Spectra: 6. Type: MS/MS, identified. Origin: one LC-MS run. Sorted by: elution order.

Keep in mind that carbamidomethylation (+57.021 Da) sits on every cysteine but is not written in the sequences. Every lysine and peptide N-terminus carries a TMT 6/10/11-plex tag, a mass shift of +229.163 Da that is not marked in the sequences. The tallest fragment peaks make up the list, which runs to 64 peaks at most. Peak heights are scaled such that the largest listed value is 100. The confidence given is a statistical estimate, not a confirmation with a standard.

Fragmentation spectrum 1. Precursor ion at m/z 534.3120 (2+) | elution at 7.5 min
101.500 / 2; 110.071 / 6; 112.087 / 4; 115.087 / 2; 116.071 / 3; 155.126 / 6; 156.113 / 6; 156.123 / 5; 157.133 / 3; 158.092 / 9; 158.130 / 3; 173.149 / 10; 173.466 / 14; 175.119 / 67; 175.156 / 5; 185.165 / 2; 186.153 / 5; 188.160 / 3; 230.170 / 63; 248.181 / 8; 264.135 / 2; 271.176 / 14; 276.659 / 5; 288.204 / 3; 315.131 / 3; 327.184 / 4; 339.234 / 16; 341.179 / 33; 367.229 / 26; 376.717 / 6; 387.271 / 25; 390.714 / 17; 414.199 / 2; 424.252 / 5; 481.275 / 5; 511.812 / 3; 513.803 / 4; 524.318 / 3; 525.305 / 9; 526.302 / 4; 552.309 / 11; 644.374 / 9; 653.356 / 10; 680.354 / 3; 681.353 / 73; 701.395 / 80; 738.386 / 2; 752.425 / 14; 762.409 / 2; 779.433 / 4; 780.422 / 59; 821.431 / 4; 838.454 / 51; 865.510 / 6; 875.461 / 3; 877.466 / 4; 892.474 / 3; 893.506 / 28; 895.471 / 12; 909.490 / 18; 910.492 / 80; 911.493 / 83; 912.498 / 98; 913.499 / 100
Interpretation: HGGAEVLR
ID confidence: 99%
Chemical formula: C43[13C]4H79N14[15N]O13
Precursor error: +0.8 ppm
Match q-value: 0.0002
Interpreted peaks:
101.500 / 2 <?>; 110.071 / 6 <immonium H>; 112.087 / 4 <immonium R-NH3>; 115.087 / 2 <?>; 116.071 / 3 <?>; 155.126 / 6 <?>; 156.113 / 6 <?>; 156.123 / 5 <?>; 157.133 / 3 <?>; 158.092 / 9 <y1-NH3>; 158.130 / 3 <?>; 173.149 / 10 <?>; 173.466 / 14 <?>; 175.119 / 67 <y1>; 175.156 / 5 <?>; 185.165 / 2 <?>; 186.153 / 5 <?>; 188.160 / 3 <?>; 230.170 / 63 <cleaved tag>; 248.181 / 8 <?>; 264.135 / 2 <?>; 271.176 / 14 <y2-NH3>; 276.659 / 5 <b4²⁺>; 288.204 / 3 <y2>; 315.131 / 3 <GGAE internal>; 327.184 / 4 <?>; 339.234 / 16 <a1>; 341.179 / 33 <b5²⁺>; 367.229 / 26 <b1>; 376.717 / 6 <?>; 387.271 / 25 <y3>; 390.714 / 17 <b6²⁺>; 414.199 / 2 <?>; 424.252 / 5 <b2>; 481.275 / 5 <b3>; 511.812 / 3 <?>; 513.803 / 4 <?>; 524.318 / 3 <a4>; 525.305 / 9 <prec-H2O²⁺>; 526.302 / 4 <?>; 552.309 / 11 <b4>; 644.374 / 9 <y6>; 653.356 / 10 <a5>; 680.354 / 3 <?>; 681.353 / 73 <b5>; 701.395 / 80 <y7>; 738.386 / 2 <?>; 752.425 / 14 <a6>; 762.409 / 2 <b6-H2O>; 779.433 / 4 <?>; 780.422 / 59 <b6>; 821.431 / 4 <?>; 838.454 / 51 <?>; 865.510 / 6 <a7>; 875.461 / 3 <?>; 877.466 / 4 <?>; 892.474 / 3 <?>; 893.506 / 28 <b7>; 895.471 / 12 <?>; 909.490 / 18 <?>; 910.492 / 80 <?>; 911.493 / 83 <?>; 912.498 / 98 <?>; 913.499 / 100 <?>

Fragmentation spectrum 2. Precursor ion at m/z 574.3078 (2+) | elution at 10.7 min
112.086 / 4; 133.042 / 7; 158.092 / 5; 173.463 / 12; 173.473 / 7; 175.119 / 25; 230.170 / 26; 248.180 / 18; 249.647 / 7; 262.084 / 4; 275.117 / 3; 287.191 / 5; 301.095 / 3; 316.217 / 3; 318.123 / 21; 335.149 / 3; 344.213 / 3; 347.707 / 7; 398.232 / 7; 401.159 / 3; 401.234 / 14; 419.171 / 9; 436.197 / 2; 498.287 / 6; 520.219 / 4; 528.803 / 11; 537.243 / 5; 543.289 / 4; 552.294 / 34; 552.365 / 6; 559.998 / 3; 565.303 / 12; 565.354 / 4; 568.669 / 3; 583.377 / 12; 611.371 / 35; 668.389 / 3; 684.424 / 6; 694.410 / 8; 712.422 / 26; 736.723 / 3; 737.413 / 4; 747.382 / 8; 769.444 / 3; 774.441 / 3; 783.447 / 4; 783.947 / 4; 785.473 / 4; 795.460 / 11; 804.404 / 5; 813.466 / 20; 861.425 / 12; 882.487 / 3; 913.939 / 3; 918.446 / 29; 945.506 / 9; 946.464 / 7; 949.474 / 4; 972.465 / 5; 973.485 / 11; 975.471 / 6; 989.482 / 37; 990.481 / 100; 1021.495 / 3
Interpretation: GGGPLTTCR
ID confidence: 99%
Chemical formula: C44[13C]4H83N14[15N]O15S
Precursor error: -0.7 ppm
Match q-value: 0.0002
Interpreted peaks:
112.086 / 4 <immonium R-NH3>; 133.042 / 7 <immonium C(cam)>; 158.092 / 5 <y1-NH3>; 173.463 / 12 <?>; 173.473 / 7 <?>; 175.119 / 25 <y1>; 230.170 / 26 <cleaved tag>; 248.180 / 18 <?>; 249.647 / 7 <?>; 262.084 / 4 <?>; 275.117 / 3 <?>; 287.191 / 5 <b1>; 301.095 / 3 <?>; 316.217 / 3 <a2>; 318.123 / 21 <y2-NH3>; 335.149 / 3 <y2>; 344.213 / 3 <b2>; 347.707 / 7 <?>; 398.232 / 7 <?>; 401.159 / 3 <?>; 401.234 / 14 <b3>; 419.171 / 9 <y3-NH3>; 436.197 / 2 <y3>; 498.287 / 6 <b4>; 520.219 / 4 <y4-NH3>; 528.803 / 11 <?>; 537.243 / 5 <y4>; 543.289 / 4 <?>; 552.294 / 34 <?>; 552.365 / 6 <?>; 559.998 / 3 <?>; 565.303 / 12 <prec-H2O²⁺>; 565.354 / 4 <?>; 568.669 / 3 <?>; 583.377 / 12 <a5>; 611.371 / 35 <b5>; 668.389 / 3 <?>; 684.424 / 6 <a6>; 694.410 / 8 <b6-H2O>; 712.422 / 26 <b6>; 736.723 / 3 <?>; 737.413 / 4 <?>; 747.382 / 8 <y6>; 769.444 / 3 <?>; 774.441 / 3 <?>; 783.447 / 4 <?>; 783.947 / 4 <?>; 785.473 / 4 <a7>; 795.460 / 11 <b7-H2O>; 804.404 / 5 <y7>; 813.466 / 20 <b7>; 861.425 / 12 <y8>; 882.487 / 3 <?>; 913.939 / 3 <?>; 918.446 / 29 <?>; 945.506 / 9 <?>; 946.464 / 7 <?>; 949.474 / 4 <?>; 972.465 / 5 <?>; 973.485 / 11 <?>; 975.471 / 6 <?>; 989.482 / 37 <?>; 990.481 / 100 <?>; 1021.495 / 3 <?>

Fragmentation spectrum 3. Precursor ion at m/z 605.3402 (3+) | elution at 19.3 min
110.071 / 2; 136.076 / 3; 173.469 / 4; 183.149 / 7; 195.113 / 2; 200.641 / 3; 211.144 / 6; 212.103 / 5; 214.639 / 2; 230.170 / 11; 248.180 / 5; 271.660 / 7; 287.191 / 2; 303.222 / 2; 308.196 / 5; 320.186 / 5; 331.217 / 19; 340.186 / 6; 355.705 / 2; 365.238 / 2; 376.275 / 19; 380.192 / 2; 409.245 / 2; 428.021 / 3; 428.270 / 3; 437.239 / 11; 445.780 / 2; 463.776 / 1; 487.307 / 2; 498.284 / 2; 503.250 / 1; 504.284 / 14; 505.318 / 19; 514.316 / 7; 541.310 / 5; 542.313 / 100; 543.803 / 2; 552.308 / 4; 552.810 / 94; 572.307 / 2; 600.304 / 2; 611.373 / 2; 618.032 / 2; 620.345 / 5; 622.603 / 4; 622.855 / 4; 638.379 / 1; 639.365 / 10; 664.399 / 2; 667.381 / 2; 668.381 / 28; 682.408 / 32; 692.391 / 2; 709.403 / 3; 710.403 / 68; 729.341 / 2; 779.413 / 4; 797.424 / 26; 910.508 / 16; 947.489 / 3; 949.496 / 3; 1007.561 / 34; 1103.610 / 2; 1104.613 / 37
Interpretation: TPNPAPPLEYEK
ID confidence: 99%
Chemical formula: C78[13C]8H134N16[15N]2O24
Precursor error: -2.2 ppm
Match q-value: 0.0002
Interpreted peaks:
110.071 / 2 <?>; 136.076 / 3 <immonium Y>; 173.469 / 4 <?>; 183.149 / 7 <PL-CO internal>; 195.113 / 2 <PP internal>; 200.641 / 3 <?>; 211.144 / 6 <PL internal>; 212.103 / 5 <PN internal>; 214.639 / 2 <?>; 230.170 / 11 <cleaved tag>; 248.180 / 5 <?>; 271.660 / 7 <?>; 287.191 / 2 <?>; 303.222 / 2 <a1>; 308.196 / 5 <PPL internal>; 320.186 / 5 <?>; 331.217 / 19 <b1>; 340.186 / 6 <PLE internal>; 355.705 / 2 <?>; 365.238 / 2 <?>; 376.275 / 19 <y1>; 380.192 / 2 <PNPA internal>; 409.245 / 2 <?>; 428.021 / 3 <?>; 428.270 / 3 <b2>; 437.239 / 11 <PPLE internal>; 445.780 / 2 <?>; 463.776 / 1 <?>; 487.307 / 2 <y2-H2O>; 498.284 / 2 <?>; 503.250 / 1 <PLEY internal>; 504.284 / 14 <y6²⁺>; 505.318 / 19 <y2>; 514.316 / 7 <a3>; 541.310 / 5 <?>; 542.313 / 100 <b3>; 543.803 / 2 <y7-H2O²⁺>; 552.308 / 4 <?>; 552.810 / 94 <y7²⁺>; 572.307 / 2 <?>; 600.304 / 2 <PPLEY internal>; 611.373 / 2 <a4>; 618.032 / 2 <?>; 620.345 / 5 <?>; 622.603 / 4 <?>; 622.855 / 4 <?>; 638.379 / 1 <?>; 639.365 / 10 <b4>; 664.399 / 2 <?>; 667.381 / 2 <?>; 668.381 / 28 <y3>; 682.408 / 32 <a5>; 692.391 / 2 <b5-H2O>; 709.403 / 3 <?>; 710.403 / 68 <b5>; 729.341 / 2 <PPLEYE internal>; 779.413 / 4 <y4-H2O>; 797.424 / 26 <y4>; 910.508 / 16 <y5>; 947.489 / 3 <?>; 949.496 / 3 <?>; 1007.561 / 34 <y6>; 1103.610 / 2 <?>; 1104.613 / 37 <y7>

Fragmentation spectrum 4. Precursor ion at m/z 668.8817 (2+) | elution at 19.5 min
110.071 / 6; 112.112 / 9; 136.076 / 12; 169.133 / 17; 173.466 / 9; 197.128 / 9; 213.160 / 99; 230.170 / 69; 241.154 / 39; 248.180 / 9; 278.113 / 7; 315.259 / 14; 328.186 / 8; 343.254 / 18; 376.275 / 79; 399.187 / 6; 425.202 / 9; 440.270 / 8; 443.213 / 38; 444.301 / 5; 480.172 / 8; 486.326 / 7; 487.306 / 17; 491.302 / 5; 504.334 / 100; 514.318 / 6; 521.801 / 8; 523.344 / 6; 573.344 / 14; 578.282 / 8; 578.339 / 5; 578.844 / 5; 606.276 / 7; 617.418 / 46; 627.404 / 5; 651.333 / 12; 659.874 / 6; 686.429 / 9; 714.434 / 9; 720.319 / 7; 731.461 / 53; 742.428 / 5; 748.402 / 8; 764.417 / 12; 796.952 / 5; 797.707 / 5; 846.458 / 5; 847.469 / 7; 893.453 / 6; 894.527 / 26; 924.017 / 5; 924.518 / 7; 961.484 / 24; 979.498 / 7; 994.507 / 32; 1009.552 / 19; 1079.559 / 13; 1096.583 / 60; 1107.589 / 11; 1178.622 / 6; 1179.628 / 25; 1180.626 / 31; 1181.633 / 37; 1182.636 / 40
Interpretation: ITELCDK
ID confidence: 99%
Chemical formula: C52[13C]8H103N11[15N]2O18S
Precursor error: +1.1 ppm
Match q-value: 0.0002
Interpreted peaks:
110.071 / 6 <?>; 112.112 / 9 <?>; 136.076 / 12 <?>; 169.133 / 17 <?>; 173.466 / 9 <?>; 197.128 / 9 <?>; 213.160 / 99 <?>; 230.170 / 69 <cleaved tag>; 241.154 / 39 <?>; 248.180 / 9 <?>; 278.113 / 7 <?>; 315.259 / 14 <a1>; 328.186 / 8 <?>; 343.254 / 18 <b1>; 376.275 / 79 <y1>; 399.187 / 6 <?>; 425.202 / 9 <?>; 440.270 / 8 <?>; 443.213 / 38 <?>; 444.301 / 5 <b2>; 480.172 / 8 <?>; 486.326 / 7 <?>; 487.306 / 17 <?>; 491.302 / 5 <y2>; 504.334 / 100 <?>; 514.318 / 6 <?>; 521.801 / 8 <?>; 523.344 / 6 <?>; 573.344 / 14 <b3>; 578.282 / 8 <?>; 578.339 / 5 <?>; 578.844 / 5 <?>; 606.276 / 7 <?>; 617.418 / 46 <?>; 627.404 / 5 <?>; 651.333 / 12 <y3>; 659.874 / 6 <prec-H2O²⁺>; 686.429 / 9 <b4>; 714.434 / 9 <?>; 720.319 / 7 <?>; 731.461 / 53 <?>; 742.428 / 5 <?>; 748.402 / 8 <?>; 764.417 / 12 <y4>; 796.952 / 5 <?>; 797.707 / 5 <?>; 846.458 / 5 <b5>; 847.469 / 7 <?>; 893.453 / 6 <y5>; 894.527 / 26 <?>; 924.017 / 5 <?>; 924.518 / 7 <?>; 961.484 / 24 <b6>; 979.498 / 7 <?>; 994.507 / 32 <y6>; 1009.552 / 19 <?>; 1079.559 / 13 <?>; 1096.583 / 60 <?>; 1107.589 / 11 <?>; 1178.622 / 6 <?>; 1179.628 / 25 <?>; 1180.626 / 31 <?>; 1181.633 / 37 <?>; 1182.636 / 40 <?>

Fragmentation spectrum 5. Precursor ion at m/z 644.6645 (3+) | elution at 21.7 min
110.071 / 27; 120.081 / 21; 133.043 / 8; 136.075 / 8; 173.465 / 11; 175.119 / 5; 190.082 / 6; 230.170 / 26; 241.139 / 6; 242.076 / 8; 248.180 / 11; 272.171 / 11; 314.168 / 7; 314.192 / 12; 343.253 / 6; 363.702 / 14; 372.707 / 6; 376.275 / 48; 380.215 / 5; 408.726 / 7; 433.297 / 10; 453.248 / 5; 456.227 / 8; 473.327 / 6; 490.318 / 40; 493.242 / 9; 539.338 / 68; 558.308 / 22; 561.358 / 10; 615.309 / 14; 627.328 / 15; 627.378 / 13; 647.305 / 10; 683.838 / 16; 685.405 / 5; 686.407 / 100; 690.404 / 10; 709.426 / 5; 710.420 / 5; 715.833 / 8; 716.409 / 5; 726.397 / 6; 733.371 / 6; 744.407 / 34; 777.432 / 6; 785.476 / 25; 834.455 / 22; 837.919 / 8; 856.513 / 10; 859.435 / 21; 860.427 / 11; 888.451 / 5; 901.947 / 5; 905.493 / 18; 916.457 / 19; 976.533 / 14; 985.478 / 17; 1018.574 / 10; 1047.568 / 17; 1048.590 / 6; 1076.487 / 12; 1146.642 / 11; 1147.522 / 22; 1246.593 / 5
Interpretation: EAQSVDGCAVFYK
ID confidence: 90%
Chemical formula: C80[13C]8H136N18[15N]2O26S
Precursor error: -7.6 ppm
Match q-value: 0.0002
Interpreted peaks:
110.071 / 27 <?>; 120.081 / 21 <immonium F>; 133.043 / 8 <immonium C(cam)>; 136.075 / 8 <immonium Y>; 173.465 / 11 <?>; 175.119 / 5 <?>; 190.082 / 6 <?>; 230.170 / 26 <cleaved tag>; 241.139 / 6 <?>; 242.076 / 8 <?>; 248.180 / 11 <?>; 272.171 / 11 <?>; 314.168 / 7 <?>; 314.192 / 12 <?>; 343.253 / 6 <?>; 363.702 / 14 <?>; 372.707 / 6 <?>; 376.275 / 48 <y1>; 380.215 / 5 <?>; 408.726 / 7 <?>; 433.297 / 10 <?>; 453.248 / 5 <?>; 456.227 / 8 <?>; 473.327 / 6 <?>; 490.318 / 40 <?>; 493.242 / 9 <?>; 539.338 / 68 <y2>; 558.308 / 22 <b3>; 561.358 / 10 <?>; 615.309 / 14 <?>; 627.328 / 15 <b4-H2O>; 627.378 / 13 <?>; 647.305 / 10 <?>; 683.838 / 16 <?>; 685.405 / 5 <?>; 686.407 / 100 <y3>; 690.404 / 10 <?>; 709.426 / 5 <?>; 710.420 / 5 <?>; 715.833 / 8 <?>; 716.409 / 5 <a5>; 726.397 / 6 <b5-H2O>; 733.371 / 6 <?>; 744.407 / 34 <b5>; 777.432 / 6 <?>; 785.476 / 25 <y4>; 834.455 / 22 <?>; 837.919 / 8 <?>; 856.513 / 10 <y5>; 859.435 / 21 <b6>; 860.427 / 11 <?>; 888.451 / 5 <?>; 901.947 / 5 <?>; 905.493 / 18 <?>; 916.457 / 19 <b7>; 976.533 / 14 <?>; 985.478 / 17 <?>; 1018.574 / 10 <?>; 1047.568 / 17 <?>; 1048.590 / 6 <?>; 1076.487 / 12 <b8>; 1146.642 / 11 <?>; 1147.522 / 22 <b9>; 1246.593 / 5 <b10>

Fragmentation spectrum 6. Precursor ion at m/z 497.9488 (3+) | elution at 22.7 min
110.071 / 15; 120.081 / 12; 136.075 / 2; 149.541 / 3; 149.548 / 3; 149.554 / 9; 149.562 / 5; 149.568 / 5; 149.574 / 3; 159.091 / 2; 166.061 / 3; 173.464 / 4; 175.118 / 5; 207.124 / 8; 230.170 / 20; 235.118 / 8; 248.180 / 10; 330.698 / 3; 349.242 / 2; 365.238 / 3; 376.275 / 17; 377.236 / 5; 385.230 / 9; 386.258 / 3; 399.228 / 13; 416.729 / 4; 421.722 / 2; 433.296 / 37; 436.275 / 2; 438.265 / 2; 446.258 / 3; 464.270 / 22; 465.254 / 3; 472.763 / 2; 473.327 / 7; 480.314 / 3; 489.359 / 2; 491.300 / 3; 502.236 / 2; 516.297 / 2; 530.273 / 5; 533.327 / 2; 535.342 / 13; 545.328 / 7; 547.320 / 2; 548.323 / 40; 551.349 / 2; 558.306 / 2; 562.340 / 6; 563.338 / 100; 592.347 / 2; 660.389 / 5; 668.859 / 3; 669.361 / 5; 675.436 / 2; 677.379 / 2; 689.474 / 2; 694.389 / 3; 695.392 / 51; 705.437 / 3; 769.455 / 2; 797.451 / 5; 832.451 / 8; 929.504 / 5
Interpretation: FSVPHFDGK
ID confidence: 99%
Chemical formula: C65[13C]8H108N14[15N]2O17
Precursor error: -2.8 ppm
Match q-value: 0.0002
Interpreted peaks:
110.071 / 15 <immonium H>; 120.081 / 12 <immonium F>; 136.075 / 2 <?>; 149.541 / 3 <?>; 149.548 / 3 <?>; 149.554 / 9 <?>; 149.562 / 5 <?>; 149.568 / 5 <?>; 149.574 / 3 <?>; 159.091 / 2 <?>; 166.061 / 3 <?>; 173.464 / 4 <?>; 175.118 / 5 <?>; 207.124 / 8 <PH-CO internal>; 230.170 / 20 <cleaved tag>; 235.118 / 8 <PH internal>; 248.180 / 10 <?>; 330.698 / 3 <?>; 349.242 / 2 <a1>; 365.238 / 3 <?>; 376.275 / 17 <y1>; 377.236 / 5 <b1>; 385.230 / 9 <?>; 386.258 / 3 <?>; 399.228 / 13 <b5²⁺>; 416.729 / 4 <y5²⁺>; 421.722 / 2 <?>; 433.296 / 37 <y2>; 436.275 / 2 <a2>; 438.265 / 2 <?>; 446.258 / 3 <b2-H2O>; 464.270 / 22 <b2>; 465.254 / 3 <y6²⁺>; 472.763 / 2 <b6²⁺>; 473.327 / 7 <?>; 480.314 / 3 <?>; 489.359 / 2 <?>; 491.300 / 3 <?>; 502.236 / 2 <?>; 516.297 / 2 <?>; 530.273 / 5 <b7²⁺>; 533.327 / 2 <?>; 535.342 / 13 <a3>; 545.328 / 7 <b3-H2O>; 547.320 / 2 <?>; 548.323 / 40 <y3>; 551.349 / 2 <?>; 558.306 / 2 <y8²⁺>; 562.340 / 6 <?>; 563.338 / 100 <b3>; 592.347 / 2 <?>; 660.389 / 5 <b4>; 668.859 / 3 <?>; 669.361 / 5 <?>; 675.436 / 2 <?>; 677.379 / 2 <y4-H2O>; 689.474 / 2 <?>; 694.389 / 3 <?>; 695.392 / 51 <y4>; 705.437 / 3 <?>; 769.455 / 2 <a5>; 797.451 / 5 <b5>; 832.451 / 8 <y5>; 929.504 / 5 <y6>

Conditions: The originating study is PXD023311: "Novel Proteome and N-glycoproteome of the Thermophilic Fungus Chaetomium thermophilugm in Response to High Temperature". Derived from Thermochaetoides thermophila. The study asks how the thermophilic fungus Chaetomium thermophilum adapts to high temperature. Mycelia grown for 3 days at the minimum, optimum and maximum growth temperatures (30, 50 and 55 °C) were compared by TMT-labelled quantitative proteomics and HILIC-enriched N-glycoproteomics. Sample conditions: strain: CGMCC 3.17990; material: mycelium; medium: CCM medium; time: 3 days growth; temperature: 30, 50 and 55 °C mixed in one TMT set; fraction: 15. Digestion: trypsin. The peptide ions were fragmented by HCD; the mass spectrometer was Q Exactive Plus.